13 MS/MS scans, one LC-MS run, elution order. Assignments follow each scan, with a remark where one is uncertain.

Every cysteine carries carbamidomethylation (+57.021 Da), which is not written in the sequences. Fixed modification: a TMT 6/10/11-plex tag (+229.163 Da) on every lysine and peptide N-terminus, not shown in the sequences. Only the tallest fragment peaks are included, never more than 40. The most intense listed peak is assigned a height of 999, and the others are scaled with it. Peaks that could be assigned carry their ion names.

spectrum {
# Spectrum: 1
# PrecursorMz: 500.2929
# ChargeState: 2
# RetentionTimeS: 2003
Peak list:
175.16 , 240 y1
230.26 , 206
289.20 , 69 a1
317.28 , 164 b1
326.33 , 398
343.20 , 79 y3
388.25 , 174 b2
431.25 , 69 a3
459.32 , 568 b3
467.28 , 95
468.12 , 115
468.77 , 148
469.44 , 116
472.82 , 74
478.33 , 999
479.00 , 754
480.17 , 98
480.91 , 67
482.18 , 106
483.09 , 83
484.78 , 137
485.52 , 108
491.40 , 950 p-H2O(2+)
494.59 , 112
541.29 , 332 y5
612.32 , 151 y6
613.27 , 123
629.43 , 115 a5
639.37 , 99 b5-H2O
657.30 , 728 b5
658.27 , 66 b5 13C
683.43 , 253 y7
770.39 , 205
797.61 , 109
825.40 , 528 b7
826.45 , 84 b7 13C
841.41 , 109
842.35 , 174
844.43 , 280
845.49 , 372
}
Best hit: SAAPTPAR, probable, 85%

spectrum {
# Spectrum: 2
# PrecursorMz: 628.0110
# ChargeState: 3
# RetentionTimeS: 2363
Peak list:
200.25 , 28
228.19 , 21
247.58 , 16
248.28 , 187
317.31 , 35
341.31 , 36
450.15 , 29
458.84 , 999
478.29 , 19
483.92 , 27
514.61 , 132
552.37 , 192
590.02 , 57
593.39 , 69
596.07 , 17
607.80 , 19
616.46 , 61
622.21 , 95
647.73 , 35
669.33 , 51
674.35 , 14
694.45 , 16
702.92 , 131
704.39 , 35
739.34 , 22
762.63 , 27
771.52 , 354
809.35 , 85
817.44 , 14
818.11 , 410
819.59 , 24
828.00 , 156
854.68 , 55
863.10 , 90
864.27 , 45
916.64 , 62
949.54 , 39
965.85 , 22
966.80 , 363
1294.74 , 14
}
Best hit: none found

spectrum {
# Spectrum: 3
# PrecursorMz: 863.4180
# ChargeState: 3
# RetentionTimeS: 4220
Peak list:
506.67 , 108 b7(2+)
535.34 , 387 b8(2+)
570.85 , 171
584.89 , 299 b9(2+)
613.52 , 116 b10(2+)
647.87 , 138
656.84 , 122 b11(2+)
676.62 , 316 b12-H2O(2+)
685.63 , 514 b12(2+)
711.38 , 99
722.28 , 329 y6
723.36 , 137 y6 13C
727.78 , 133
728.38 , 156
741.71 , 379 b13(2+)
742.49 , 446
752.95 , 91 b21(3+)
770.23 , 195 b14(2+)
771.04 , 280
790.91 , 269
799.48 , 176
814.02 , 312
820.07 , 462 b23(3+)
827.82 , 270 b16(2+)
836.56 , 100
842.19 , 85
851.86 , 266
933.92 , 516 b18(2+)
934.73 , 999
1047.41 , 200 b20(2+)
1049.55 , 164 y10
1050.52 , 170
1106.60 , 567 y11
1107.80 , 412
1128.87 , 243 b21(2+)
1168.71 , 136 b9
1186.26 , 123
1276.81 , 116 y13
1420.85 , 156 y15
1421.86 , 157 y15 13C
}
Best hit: HTPM[+15.9949]DNAGVGSGIGGGGRPEYNSI, secure, 99%

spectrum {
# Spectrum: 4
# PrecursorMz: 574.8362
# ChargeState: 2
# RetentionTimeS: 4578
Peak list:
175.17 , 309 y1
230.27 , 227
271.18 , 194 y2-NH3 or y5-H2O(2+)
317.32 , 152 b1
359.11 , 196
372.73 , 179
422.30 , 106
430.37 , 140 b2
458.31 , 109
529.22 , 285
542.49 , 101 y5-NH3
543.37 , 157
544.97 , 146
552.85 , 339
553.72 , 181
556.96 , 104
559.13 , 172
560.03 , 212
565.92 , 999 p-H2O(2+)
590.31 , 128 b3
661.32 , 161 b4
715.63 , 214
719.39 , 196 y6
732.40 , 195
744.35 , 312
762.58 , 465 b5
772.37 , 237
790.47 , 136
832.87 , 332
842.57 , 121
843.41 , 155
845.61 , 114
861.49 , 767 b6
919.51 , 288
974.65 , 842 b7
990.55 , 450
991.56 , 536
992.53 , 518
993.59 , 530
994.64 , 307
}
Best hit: SLCATVLR, secure, 98%

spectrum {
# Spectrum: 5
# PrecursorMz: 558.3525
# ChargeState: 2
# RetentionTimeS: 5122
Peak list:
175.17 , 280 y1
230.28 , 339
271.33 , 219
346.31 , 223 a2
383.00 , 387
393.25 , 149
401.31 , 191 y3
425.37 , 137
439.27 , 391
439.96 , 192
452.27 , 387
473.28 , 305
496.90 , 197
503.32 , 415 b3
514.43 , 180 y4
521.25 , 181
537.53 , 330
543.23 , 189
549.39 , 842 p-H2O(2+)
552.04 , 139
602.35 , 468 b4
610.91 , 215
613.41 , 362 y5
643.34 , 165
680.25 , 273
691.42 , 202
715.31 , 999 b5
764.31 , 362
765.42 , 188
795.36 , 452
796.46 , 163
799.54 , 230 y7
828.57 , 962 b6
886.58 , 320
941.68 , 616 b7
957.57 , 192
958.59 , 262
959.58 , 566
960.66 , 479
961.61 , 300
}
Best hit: SGEVLILR, probable, 95%

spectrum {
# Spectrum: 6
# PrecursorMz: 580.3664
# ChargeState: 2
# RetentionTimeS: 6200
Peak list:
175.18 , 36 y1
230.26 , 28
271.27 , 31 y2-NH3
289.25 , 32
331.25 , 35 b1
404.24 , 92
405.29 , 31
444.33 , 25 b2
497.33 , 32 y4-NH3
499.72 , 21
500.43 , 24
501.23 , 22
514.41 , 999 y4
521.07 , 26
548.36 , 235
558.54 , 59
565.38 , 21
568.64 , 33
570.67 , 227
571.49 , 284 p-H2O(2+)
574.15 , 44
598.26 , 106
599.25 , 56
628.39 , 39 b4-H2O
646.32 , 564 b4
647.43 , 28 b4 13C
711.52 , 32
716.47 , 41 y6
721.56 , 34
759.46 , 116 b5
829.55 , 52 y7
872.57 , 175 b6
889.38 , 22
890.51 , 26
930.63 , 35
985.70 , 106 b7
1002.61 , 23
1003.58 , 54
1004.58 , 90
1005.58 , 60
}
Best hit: TLSDIIIR, probable, 95%

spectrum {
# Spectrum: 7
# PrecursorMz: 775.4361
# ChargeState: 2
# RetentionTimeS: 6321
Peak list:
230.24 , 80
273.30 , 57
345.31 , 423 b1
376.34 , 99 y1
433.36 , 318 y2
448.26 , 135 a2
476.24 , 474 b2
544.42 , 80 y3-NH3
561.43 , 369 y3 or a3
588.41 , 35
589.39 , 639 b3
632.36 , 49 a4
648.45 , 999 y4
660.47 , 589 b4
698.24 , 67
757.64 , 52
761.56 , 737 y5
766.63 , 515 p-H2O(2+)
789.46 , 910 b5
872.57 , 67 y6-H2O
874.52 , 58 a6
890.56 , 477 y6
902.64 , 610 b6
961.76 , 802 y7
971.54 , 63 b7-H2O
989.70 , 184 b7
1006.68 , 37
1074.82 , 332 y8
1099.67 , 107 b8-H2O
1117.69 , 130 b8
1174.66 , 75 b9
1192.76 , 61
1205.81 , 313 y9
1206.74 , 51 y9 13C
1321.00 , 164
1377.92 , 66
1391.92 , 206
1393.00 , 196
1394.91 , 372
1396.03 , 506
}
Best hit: DMLAEISQGK, secure, 99%

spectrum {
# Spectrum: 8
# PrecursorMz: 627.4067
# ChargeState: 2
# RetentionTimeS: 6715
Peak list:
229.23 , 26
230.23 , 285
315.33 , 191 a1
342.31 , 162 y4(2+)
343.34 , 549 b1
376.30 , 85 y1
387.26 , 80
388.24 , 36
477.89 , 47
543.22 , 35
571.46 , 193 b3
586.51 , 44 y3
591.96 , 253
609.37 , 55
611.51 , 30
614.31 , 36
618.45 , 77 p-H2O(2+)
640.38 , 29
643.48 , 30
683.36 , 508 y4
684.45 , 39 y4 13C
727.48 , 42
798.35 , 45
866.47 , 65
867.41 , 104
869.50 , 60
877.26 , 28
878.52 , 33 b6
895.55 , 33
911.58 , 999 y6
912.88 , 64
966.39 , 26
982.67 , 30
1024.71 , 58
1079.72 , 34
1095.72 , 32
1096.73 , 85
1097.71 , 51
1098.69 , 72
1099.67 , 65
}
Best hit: LPMPPLK, uncertain, 40%

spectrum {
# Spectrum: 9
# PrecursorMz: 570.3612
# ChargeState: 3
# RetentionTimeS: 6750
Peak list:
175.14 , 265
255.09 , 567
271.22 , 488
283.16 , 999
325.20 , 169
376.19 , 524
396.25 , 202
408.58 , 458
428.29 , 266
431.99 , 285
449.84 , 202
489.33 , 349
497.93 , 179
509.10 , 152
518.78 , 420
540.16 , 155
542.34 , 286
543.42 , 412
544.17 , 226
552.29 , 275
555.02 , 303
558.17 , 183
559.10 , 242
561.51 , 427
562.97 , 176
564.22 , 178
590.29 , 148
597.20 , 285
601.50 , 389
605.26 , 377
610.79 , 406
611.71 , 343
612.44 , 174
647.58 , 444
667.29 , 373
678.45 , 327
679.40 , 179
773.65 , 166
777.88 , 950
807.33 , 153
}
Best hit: not identified

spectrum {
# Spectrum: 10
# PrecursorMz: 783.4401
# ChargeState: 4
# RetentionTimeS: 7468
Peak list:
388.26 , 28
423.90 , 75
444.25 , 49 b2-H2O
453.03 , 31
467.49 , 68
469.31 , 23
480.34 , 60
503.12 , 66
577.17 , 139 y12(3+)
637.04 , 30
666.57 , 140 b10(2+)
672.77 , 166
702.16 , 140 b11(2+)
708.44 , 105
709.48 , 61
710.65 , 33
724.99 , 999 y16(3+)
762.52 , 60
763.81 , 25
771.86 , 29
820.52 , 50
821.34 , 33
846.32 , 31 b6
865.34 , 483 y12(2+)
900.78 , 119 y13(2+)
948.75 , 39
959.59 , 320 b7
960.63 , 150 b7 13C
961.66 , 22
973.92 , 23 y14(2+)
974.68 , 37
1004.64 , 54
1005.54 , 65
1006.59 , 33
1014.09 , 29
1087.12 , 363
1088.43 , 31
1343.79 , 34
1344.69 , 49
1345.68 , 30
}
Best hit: MTAQNALPQFAPPALTCADIGKK, uncertain, 60%

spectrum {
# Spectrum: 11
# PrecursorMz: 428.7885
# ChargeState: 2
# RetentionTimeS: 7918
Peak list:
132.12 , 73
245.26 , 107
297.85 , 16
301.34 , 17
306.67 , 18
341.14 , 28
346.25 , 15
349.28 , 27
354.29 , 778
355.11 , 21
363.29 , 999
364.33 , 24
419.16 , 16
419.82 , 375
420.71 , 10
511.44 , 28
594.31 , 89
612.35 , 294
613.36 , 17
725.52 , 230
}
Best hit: no confident match

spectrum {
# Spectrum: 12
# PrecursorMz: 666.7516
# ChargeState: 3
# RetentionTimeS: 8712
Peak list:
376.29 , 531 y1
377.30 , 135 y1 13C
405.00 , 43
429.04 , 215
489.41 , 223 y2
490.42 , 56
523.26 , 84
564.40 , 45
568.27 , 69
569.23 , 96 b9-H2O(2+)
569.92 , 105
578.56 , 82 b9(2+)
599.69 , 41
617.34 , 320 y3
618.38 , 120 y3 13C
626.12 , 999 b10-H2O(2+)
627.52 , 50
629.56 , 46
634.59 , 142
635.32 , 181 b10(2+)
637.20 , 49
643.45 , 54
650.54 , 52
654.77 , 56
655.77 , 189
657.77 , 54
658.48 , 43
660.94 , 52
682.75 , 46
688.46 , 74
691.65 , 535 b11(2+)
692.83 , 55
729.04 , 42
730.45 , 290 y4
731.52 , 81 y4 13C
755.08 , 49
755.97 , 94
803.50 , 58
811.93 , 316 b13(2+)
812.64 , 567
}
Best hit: IGNQLLEGTLIQLK, probable, 85%

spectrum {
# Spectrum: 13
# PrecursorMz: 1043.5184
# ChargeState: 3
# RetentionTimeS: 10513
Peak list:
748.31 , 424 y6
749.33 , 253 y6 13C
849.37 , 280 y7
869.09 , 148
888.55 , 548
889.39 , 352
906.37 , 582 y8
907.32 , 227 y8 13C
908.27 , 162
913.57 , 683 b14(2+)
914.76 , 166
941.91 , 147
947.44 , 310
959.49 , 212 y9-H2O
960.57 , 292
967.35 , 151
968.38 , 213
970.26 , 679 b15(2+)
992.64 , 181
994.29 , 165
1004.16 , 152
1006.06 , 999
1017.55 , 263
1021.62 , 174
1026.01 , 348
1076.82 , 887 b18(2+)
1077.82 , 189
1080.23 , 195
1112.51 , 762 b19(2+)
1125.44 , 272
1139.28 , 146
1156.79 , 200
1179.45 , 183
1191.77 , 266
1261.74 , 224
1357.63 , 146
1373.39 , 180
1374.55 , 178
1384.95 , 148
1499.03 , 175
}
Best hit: DEPPEASQDWLAQELAAAAGTPFDLTR, uncertain, 60%

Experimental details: Sample from Paratrimastix pyriformis. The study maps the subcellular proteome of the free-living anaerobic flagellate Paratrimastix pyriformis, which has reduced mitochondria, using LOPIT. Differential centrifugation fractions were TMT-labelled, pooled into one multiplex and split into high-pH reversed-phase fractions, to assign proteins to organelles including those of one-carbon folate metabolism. Sample conditions: material: cells; tmt channels: differential centrifugation subcellular fractions (LOPIT). Digestion protease: trypsin. The fragmentation method was CID, and the measurements were made on Orbitrap Fusion. Expect fragment mass errors of up to 0.5 m/z.